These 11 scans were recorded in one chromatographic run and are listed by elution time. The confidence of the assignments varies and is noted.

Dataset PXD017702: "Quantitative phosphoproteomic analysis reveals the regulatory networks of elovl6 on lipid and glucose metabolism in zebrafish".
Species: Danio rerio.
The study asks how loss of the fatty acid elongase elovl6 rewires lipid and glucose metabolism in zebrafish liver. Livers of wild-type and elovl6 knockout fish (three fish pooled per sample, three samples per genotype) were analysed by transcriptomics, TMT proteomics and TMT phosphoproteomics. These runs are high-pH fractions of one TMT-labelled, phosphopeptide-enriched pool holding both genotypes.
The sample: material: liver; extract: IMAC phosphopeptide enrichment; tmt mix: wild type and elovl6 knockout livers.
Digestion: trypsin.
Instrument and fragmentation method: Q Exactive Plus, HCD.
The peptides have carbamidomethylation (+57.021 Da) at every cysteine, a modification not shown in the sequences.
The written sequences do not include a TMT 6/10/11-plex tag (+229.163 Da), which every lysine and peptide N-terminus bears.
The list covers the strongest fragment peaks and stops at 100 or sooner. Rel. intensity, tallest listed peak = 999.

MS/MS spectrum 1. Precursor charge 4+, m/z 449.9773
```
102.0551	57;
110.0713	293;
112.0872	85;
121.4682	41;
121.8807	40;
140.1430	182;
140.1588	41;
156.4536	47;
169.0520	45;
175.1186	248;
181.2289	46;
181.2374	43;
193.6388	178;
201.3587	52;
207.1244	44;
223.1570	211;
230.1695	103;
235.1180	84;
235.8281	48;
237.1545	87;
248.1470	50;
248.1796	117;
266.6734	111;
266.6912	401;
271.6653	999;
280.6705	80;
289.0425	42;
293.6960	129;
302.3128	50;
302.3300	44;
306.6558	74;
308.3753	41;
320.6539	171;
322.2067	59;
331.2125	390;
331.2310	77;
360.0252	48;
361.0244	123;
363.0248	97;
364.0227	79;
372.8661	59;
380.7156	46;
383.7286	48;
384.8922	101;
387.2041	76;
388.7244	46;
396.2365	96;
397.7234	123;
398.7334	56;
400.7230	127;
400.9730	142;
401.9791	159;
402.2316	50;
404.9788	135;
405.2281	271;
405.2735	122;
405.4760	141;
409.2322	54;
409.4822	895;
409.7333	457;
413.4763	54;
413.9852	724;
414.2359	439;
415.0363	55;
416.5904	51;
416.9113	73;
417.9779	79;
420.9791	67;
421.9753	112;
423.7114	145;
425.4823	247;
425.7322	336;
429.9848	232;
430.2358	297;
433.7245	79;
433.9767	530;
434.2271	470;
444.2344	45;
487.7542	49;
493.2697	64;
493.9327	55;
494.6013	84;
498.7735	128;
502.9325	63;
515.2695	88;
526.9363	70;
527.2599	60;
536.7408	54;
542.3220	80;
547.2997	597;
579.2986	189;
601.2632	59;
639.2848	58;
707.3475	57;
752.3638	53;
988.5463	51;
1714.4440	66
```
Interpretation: RSS[+79.9663]PHM[+15.9949]DEKR
Confidence in the match: 0.95
Competing matches: nothing close
Modifications: phosphorylation on S3 and oxidation on M6; Precursor mass error: -0.3 ppm
Fragment annotation:
immonium E 102.0551
immonium H 110.0713
immonium R-NH3 112.0872
y1 175.1186
b1++ 193.6388
cleaved tag 230.1695
b2++ 237.1545
y2++ 266.6912
b3-H3PO4++ 271.6653
b3++ 320.6539
y3-H2O++ 322.2067
y3++ 331.2125
y4++ 388.7244
prec-H3PO4++++ 425.4823
prec-H3PO4++++ 13C 425.7322
prec-CH4SO++++ 433.9767
prec-CH4SO++++ 13C 434.2271
b3-H3PO4 542.3220
y7-CH4SO++ 547.2997
y7++ 579.2986

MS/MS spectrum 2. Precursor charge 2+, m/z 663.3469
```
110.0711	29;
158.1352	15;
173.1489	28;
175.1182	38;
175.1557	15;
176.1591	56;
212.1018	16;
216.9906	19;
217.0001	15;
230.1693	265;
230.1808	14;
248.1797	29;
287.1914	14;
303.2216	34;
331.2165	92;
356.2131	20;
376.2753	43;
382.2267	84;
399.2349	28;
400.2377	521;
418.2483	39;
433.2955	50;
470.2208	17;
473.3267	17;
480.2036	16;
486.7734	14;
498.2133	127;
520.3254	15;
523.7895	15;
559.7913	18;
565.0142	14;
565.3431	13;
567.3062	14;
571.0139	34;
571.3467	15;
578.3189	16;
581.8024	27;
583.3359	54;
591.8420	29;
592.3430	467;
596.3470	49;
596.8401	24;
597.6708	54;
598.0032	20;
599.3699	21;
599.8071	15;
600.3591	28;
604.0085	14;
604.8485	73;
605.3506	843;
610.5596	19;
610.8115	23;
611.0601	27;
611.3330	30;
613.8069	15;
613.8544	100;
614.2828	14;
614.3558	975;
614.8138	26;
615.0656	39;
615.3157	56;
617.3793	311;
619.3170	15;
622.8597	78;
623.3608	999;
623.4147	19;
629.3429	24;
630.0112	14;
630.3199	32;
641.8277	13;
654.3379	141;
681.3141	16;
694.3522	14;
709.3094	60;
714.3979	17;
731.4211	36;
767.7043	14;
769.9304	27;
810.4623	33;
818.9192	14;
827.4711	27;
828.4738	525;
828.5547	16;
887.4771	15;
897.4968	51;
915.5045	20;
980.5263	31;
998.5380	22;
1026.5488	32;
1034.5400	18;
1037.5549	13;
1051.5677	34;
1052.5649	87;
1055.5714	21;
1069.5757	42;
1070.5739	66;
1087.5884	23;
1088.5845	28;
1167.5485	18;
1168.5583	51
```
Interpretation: TS[+79.9663]PNPSGK
Confidence in the match: 0.99
Competing matches: nothing close
Modifications: phosphorylation on S2; Precursor mass error: -0.1 ppm
Fragment annotation:
cleaved tag 230.1693
a1 303.2216
b1 331.2165
y1 376.2753
b2-H3PO4 400.2377
y2 433.2955
a2 470.2208
b2-H2O 480.2036
b2 498.2133
y3 520.3254
y4-H2O 599.3699
b4-H3PO4 611.3330
prec-H3PO4++ 614.3558
y4 617.3793
prec-H2O++ 654.3379
a4 681.3141
b4 709.3094
y5-NH3 714.3979
y5 731.4211
y6-H2O 810.4623
y6 828.4738
y7-H3PO4 897.4968

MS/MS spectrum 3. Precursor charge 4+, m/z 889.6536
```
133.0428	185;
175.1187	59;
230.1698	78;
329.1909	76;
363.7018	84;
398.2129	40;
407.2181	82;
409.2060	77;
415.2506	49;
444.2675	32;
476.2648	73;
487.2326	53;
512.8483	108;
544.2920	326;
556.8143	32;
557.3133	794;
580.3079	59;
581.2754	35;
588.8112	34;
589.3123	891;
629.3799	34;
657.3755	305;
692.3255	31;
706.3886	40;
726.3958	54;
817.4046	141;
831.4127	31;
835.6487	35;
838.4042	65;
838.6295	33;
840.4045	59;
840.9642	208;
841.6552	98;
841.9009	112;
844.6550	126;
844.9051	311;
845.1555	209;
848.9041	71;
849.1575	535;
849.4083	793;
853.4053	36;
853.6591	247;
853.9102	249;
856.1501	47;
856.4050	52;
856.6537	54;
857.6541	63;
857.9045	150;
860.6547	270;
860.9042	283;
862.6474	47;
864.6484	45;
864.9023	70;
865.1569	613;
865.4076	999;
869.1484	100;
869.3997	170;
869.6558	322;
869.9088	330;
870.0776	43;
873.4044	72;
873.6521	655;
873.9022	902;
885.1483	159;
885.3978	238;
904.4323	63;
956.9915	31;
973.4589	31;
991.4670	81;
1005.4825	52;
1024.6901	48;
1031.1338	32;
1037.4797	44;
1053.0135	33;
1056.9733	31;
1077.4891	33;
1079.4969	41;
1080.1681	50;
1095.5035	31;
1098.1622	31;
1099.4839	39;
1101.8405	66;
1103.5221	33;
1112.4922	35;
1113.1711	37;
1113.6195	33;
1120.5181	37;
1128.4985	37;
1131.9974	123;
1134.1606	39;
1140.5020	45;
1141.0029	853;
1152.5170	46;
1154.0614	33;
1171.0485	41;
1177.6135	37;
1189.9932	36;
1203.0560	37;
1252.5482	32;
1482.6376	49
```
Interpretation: GGAELCSSCTTESQEQRST[+79.9663]PEKQSGM[+15.9949]R
Confidence in the match: 0.80
Competing matches: GGAELCSSCTTESQEQRS[+79.9663]TPEKQSGM[+15.9949]R 0.10; GGAELCSSCTTES[+79.9663]QEQRSTPEKQSGM[+15.9949]R 0.05
Fragment annotation (best match):
immonium C(cam) 133.0428
y1 175.1187
cleaved tag 230.1698
b3 415.2506
y6-CH4SO++ 444.2675
y6++ 476.2648
b4 544.2920
y8-CH4SO++ 557.3133
y8-H2O++ 580.3079
y8++ 589.3123
a5 629.3799
b5 657.3755
b6 817.4046
y12-H2O++ 856.4050
prec-H3PO4++++ 865.1569
y12++ 865.4076
prec-CH4SO++++ 873.6521
prec-CH4SO++++ 13C 873.9022
prec-H2O++++ 885.1483
prec-NH3++++ 885.3978
b7 904.4323
b8-H2O 973.4589
b8 991.4670
y15-CH4SO++ 1005.4825
y15++ 1037.4797
y16-H3PO4++ 1053.0135
b18++ 1099.4839
y8-CH4SO 1113.6195
b19-H3PO4++ 1141.0029
y17++ 1152.5170
y18-H3PO4++ 1154.0614
y18-CH4SO++ 1171.0485
y8 1177.6135
b19++ 1189.9932
y18++ 1203.0560
b10 1252.5482
b12 1482.6376

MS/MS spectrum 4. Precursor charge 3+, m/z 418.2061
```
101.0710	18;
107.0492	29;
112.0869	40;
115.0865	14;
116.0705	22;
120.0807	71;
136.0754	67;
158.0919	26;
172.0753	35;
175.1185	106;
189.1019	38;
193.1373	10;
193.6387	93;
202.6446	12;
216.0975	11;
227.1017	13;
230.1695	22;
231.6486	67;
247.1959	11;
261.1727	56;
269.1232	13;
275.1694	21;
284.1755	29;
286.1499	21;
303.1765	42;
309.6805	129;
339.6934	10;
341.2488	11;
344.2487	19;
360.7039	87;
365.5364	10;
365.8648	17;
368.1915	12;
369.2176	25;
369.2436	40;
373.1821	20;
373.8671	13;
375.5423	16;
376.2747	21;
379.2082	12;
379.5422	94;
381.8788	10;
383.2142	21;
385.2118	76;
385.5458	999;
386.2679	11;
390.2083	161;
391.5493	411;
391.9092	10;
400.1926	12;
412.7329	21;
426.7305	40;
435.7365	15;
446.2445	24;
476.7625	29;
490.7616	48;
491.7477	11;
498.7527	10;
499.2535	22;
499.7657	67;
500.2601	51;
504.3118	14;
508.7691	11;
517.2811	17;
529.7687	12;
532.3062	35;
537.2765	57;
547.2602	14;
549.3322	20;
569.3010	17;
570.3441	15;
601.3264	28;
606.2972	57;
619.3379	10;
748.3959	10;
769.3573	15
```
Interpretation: RYS[+79.9663]FSQR
Confidence in the match: 0.99
Competing matches: nothing close
Modifications: phosphorylation on S3; Precursor mass error: +0.0 ppm
Fragment annotation:
immonium Q 101.0710
immonium R-NH3 112.0869
immonium F 120.0807
immonium Y 136.0754
y1-NH3 158.0919
y1 175.1185
b1++ 193.6387
internal SQ 216.0975
cleaved tag 230.1695
b2++ 275.1694
y2-NH3 286.1499
y2 303.1765
b3-H3PO4++ 309.6805
y3-NH3 373.1821
b4-H3PO4++ 383.2142
prec-H3PO4+++ 385.5458
b1 386.2679
y3 390.2083
b5-H3PO4++ 426.7305
b6-H3PO4++ 490.7616
b2-NH3 532.3062
y4 537.2765
b2 549.3322
y5-H3PO4 606.2972
y6-H3PO4 769.3573

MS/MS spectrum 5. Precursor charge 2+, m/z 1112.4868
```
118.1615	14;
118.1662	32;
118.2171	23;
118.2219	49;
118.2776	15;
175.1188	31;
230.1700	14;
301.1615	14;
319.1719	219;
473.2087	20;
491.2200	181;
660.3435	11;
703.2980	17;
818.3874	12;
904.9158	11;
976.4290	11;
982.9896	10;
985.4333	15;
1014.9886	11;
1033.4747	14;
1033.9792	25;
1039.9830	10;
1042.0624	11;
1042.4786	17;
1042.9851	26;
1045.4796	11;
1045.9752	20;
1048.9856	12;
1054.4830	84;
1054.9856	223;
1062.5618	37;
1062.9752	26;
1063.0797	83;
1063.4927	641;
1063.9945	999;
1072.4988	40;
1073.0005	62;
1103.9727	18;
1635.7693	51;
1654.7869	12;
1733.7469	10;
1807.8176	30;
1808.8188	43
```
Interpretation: S[+79.9663]YSRFNQSQNPDGDGSR
Confidence in the match: 0.30
Competing matches: SYSRFNQS[+79.9663]QNPDGDGSR 0.30; SYS[+79.9663]RFNQSQNPDGDGSR 0.25
Fragment annotation (best match):
y1 175.1188
cleaved tag 230.1700
y3-H2O 301.1615
y3 319.1719
y9++ 473.2087
y5 491.2200
y7 703.2980
b12-H3PO4++ 818.3874
prec-H3PO4++ 1063.4927
prec-H3PO4++ 13C 1063.9945
prec-NH3++ 1103.9727
b12-H3PO4 1635.7693
b12 1733.7469
b14-H3PO4 1807.8176
b14-H3PO4 13C 1808.8188

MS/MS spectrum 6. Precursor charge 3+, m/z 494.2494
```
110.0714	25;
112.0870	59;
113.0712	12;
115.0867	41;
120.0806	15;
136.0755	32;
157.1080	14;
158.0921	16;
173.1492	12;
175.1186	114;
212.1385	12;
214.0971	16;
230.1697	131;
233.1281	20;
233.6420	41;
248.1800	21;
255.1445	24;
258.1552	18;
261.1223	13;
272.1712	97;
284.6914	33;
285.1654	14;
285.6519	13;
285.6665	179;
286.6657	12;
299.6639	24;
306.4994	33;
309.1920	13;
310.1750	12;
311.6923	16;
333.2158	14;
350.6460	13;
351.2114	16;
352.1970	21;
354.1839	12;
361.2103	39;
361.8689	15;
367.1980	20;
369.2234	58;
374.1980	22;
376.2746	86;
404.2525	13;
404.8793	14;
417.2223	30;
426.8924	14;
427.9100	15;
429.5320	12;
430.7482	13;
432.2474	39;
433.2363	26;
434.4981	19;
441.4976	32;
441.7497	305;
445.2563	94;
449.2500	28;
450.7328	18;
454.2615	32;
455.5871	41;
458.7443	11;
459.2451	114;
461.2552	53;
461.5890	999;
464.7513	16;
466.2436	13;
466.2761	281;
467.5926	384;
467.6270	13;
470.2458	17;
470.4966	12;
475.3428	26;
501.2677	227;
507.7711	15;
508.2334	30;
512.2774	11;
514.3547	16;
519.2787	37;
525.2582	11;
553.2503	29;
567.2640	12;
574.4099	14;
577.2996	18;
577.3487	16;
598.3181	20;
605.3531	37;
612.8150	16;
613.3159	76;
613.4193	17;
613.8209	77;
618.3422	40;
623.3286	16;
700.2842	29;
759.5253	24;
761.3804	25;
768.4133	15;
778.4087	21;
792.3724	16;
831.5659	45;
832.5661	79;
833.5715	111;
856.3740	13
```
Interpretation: MAS[+79.9663]PYRPPPR
Confidence in the match: 0.99
Competing matches: nothing close
Modifications: phosphorylation on S3; Precursor mass error: +0.2 ppm
Fragment annotation:
immonium R-NH3 112.0870
immonium Y 136.0755
y1-H2O 157.1080
y1-NH3 158.0921
y1 175.1186
cleaved tag 230.1697
internal PY-CO 233.1281
y4++ 233.6420
y2-NH3 255.1445
internal PY 261.1223
y2 272.1712
y5++ 311.6923
a1 333.2158
y3-H2O 351.2114
y3-NH3 352.1970
b1 361.2103
y3 369.2234
a2 404.2525
internal PYR 417.2223
b2 432.2474
y7-NH3++ 433.2363
y7++ 441.7497
y4-NH3 449.2500
b6-H3PO4++ 459.2451
prec-H3PO4+++ 461.5890
y4 466.2761
b3-H3PO4 501.2677
b7-H3PO4++ 507.7711
b6++ 508.2334
b4-H3PO4 598.3181
y5-NH3 605.3531
b5-H3PO4 761.3804
y6-NH3 768.4133

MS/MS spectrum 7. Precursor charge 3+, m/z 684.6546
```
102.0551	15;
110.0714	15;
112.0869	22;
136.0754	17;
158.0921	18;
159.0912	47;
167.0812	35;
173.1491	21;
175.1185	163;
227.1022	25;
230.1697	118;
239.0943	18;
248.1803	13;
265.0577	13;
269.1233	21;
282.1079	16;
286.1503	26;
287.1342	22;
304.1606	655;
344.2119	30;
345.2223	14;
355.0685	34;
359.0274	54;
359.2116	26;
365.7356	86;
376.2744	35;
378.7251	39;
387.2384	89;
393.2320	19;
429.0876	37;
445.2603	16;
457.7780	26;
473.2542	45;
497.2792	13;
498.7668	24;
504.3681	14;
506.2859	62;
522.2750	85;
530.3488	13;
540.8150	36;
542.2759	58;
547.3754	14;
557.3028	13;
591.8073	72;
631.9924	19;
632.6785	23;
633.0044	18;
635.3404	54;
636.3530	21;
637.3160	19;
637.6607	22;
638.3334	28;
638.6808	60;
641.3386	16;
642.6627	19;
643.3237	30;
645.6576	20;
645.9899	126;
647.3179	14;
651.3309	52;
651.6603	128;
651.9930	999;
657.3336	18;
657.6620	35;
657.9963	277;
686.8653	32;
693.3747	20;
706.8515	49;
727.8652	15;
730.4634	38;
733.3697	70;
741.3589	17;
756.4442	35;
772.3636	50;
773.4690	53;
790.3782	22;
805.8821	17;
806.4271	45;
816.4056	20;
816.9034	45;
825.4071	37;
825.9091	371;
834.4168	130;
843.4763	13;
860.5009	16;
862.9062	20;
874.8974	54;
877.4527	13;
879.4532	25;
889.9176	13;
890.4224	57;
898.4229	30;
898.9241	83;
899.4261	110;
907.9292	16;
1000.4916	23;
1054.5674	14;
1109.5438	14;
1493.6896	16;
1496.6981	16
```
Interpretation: NES[+79.9663]TEWGKYDER
Confidence in the match: 0.95
Competing matches: nothing close
Modifications: phosphorylation on S3; Precursor mass error: +0.8 ppm
Fragment annotation:
immonium E 102.0551
immonium R-NH3 112.0869
immonium Y 136.0754
y1-NH3 158.0921
immonium W 159.0912
y1 175.1185
cleaved tag 230.1697
y2-H2O 286.1503
y2-NH3 287.1342
y2 304.1606
b1 344.2119
a2 445.2603
b2 473.2542
y6++ 498.7668
b3-H3PO4 542.2759
y7++ 591.8073
internal KYD 636.3530
b4-H3PO4 643.3237
y8-H2O++ 647.3179
prec-H3PO4+++ 651.9930
b8-H3PO4++ 686.8653
internal GKYD 693.3747
y9++ 706.8515
y10-H3PO4++ 741.3589
b5-H3PO4 772.3636
y11-H3PO4++ 805.8821
b10-H3PO4++ 825.9091
b10++ 874.8974
b11-H3PO4++ 890.4224

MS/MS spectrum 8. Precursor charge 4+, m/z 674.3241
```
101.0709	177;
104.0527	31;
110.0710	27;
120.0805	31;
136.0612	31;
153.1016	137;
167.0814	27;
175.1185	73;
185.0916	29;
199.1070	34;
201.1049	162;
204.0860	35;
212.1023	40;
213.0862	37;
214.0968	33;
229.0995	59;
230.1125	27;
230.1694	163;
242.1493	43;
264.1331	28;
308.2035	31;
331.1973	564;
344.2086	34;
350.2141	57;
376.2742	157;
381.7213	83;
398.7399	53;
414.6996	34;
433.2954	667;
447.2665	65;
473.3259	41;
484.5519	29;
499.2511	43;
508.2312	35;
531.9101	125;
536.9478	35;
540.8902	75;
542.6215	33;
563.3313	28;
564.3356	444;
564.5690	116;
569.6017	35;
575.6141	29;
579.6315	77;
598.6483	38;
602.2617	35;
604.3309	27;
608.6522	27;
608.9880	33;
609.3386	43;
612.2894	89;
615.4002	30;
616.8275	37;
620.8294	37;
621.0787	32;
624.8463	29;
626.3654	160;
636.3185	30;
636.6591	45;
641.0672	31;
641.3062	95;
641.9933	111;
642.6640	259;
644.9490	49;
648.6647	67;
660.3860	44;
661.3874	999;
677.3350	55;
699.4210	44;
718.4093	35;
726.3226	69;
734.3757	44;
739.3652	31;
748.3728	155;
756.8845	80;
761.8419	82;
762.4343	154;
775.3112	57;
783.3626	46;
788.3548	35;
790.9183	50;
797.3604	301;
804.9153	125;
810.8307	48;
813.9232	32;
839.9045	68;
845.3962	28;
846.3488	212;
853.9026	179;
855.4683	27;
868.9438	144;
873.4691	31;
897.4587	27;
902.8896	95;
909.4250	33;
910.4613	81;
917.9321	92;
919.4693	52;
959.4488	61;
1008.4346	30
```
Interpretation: NS[+79.9663]RSS[+79.9663]IDREDAALQTPMGK
Confidence in the match: 0.40
Competing matches: NS[+79.9663]RS[+79.9663]SIDREDAALQTPMGK 0.35; NSRS[+79.9663]S[+79.9663]IDREDAALQTPMGK 0.25
Fragment annotation (best match):
immonium Q 101.0709
immonium M 104.0527
internal TP 199.1070
internal PM-CO 201.1049
internal QT-H2O 212.1023
internal PM 229.0995
internal QT 230.1125
cleaved tag 230.1694
internal LQ 242.1493
y4++ 331.1973
b1 344.2086
y1 376.2742
y5++ 381.7213
y2 433.2954
b11+++ 540.8902
y3 564.3356
b12+++ 564.5690
b13+++ 602.2617
b14+++ 644.9490
y4 661.3874
b10-H3PO4++ 726.3226
b11-H3PO4++ 761.8419
y5 762.4343
b10++ 775.3112
b12-H3PO4++ 797.3604
b11++ 810.8307
b12++ 846.3488
b13-H3PO4++ 853.9026
y6-NH3 873.4691
b13++ 902.8896
b14-H3PO4++ 917.9321
b15-H2O++ 1008.4346

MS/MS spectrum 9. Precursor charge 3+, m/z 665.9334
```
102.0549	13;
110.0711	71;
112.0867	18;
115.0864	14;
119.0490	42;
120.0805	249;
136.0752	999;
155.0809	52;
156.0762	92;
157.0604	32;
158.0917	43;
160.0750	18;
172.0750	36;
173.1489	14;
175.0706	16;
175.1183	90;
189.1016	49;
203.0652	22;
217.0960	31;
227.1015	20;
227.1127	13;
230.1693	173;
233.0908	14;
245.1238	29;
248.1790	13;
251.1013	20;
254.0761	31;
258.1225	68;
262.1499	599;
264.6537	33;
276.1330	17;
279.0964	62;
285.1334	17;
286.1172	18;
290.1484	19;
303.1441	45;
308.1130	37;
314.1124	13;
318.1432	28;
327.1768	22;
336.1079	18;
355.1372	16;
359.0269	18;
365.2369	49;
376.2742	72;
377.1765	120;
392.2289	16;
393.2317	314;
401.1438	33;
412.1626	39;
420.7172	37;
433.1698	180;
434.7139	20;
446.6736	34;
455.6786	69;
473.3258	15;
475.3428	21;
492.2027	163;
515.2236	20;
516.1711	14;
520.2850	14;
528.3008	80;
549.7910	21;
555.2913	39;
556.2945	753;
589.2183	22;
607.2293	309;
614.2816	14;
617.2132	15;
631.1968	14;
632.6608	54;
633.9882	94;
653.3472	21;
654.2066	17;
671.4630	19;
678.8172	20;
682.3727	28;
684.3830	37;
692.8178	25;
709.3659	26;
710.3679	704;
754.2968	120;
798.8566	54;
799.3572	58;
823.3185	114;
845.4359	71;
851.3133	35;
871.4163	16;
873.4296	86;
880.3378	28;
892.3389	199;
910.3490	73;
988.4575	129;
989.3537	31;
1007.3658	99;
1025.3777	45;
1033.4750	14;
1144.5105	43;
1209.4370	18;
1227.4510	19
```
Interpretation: YYPGYDSS[+79.9663]FDDDSR
Confidence in the match: 0.95
Competing matches: nothing close
Modifications: phosphorylation on S8; Precursor mass error: +0.5 ppm
Fragment annotation:
immonium R-NH3 112.0867
immonium F 120.0805
immonium Y 136.0752
internal PG 155.0809
y1-NH3 158.0917
internal DS-CO 175.0706
y1 175.1183
internal DS 203.0652
cleaved tag 230.1693
y2-NH3 245.1238
internal YD-CO 251.1013
y2 262.1499
internal YD 279.0964
internal YPG 318.1432
a1 365.2369
y3 377.1765
b1 393.2317
y7-H3PO4++ 412.1626
internal PGYD 433.1698
y8-H3PO4++ 455.6786
y4 492.2027
a2 528.3008
b2 556.2945
y5-H2O 589.2183
y5 607.2293
b3 653.3472
a4 682.3727
b4 710.3679
y6 754.2968
y7-H3PO4 823.3185
a5 845.4359
b5 873.4296
y8-H3PO4 910.3490
b6 988.4575
y9-H3PO4 1025.3777
b8-H3PO4 1144.5105

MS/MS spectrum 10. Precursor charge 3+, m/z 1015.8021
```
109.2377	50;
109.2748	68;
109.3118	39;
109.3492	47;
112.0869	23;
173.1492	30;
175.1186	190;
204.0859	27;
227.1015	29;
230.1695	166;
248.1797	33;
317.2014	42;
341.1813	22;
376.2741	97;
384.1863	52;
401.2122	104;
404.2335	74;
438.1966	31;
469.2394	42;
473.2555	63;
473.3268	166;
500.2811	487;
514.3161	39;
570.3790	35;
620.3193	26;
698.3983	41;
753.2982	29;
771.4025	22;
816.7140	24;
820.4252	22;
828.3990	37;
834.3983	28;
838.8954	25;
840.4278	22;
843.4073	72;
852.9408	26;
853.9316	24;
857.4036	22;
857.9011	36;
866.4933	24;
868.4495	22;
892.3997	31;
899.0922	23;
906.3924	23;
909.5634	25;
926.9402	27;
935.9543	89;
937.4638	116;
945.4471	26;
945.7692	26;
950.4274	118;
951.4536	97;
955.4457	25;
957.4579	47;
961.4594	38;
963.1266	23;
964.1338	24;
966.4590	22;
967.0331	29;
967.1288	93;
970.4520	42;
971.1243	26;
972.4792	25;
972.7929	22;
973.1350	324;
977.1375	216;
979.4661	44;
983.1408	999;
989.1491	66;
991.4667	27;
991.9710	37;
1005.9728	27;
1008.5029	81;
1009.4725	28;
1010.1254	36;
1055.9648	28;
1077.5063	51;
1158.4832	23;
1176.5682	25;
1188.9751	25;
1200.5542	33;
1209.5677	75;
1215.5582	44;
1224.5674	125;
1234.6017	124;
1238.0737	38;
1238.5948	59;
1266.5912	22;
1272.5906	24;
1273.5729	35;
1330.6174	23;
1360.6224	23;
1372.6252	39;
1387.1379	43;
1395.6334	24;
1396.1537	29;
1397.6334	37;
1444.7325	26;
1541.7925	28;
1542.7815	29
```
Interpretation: GNLPSPALES[+79.9663]SDSSNATVEDEEMK
Confidence in the match: 0.25
Competing matches: GNLPSPALESSDS[+79.9663]SNATVEDEEMK 0.20; GNLPSPALESSDSS[+79.9663]NATVEDEEMK 0.20; GNLPSPALESS[+79.9663]DSSNATVEDEEMK 0.20
Fragment annotation (best match):
cleaved tag 230.1695
y1 376.2741
b3 514.3161
b5 698.3983
b7 866.4933
prec-H3PO4+++ 983.1408
y6-H2O 991.4667
y6 1009.4725
prec-NH3+++ 1010.1254
y8 1209.5677

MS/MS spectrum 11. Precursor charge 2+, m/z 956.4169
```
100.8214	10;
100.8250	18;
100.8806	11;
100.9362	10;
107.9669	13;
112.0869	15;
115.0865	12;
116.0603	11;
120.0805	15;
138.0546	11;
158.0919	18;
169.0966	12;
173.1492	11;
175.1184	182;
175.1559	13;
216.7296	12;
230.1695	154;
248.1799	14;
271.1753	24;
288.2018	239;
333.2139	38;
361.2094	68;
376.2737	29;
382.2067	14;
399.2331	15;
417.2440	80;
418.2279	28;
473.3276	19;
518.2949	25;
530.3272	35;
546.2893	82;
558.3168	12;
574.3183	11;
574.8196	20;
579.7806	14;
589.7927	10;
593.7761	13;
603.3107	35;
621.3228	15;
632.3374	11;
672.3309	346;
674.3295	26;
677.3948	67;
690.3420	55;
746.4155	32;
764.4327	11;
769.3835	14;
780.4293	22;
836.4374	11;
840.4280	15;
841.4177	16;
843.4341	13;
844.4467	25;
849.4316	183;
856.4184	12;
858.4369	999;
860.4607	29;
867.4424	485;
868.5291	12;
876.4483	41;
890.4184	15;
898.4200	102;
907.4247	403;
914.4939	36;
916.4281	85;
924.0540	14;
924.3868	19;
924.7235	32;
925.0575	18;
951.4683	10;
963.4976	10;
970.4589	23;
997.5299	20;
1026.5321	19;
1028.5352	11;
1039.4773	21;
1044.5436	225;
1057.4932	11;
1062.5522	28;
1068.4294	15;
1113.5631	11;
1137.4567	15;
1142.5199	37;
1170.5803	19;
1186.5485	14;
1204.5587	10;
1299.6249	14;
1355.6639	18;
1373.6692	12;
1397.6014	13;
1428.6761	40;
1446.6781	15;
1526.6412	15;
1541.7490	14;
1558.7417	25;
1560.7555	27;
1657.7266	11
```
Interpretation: MGQGS[+79.9663]PSNS[+79.9663]FIEIR
Confidence in the match: 0.98
Competing matches: nothing close
Modifications: phosphorylation on S5 and phosphorylation on S9; Precursor mass error: -0.5 ppm
Fragment annotation:
immonium R-NH3 112.0869
immonium F 120.0805
y1-NH3 158.0919
y1 175.1184
cleaved tag 230.1695
y2-NH3 271.1753
y2 288.2018
a1 333.2139
b1 361.2094
y3-H2O 399.2331
y3 417.2440
b2 418.2279
a3 518.2949
y4 530.3272
b3 546.2893
b4 603.3107
b5-H3PO4 672.3309
y5 677.3948
y6-H3PO4 746.4155
b6-H3PO4 769.3835
b7-H3PO4 856.4184
y7-H3PO4 860.4607
prec-H3PO4++ 907.4247
b8-H3PO4 970.4589
y9-H3PO4 1044.5436
b8 1068.4294
b9-H3PO4 1137.4567
y9 1142.5199
b11-H3PO4 1397.6014
b12-H3PO4 1526.6412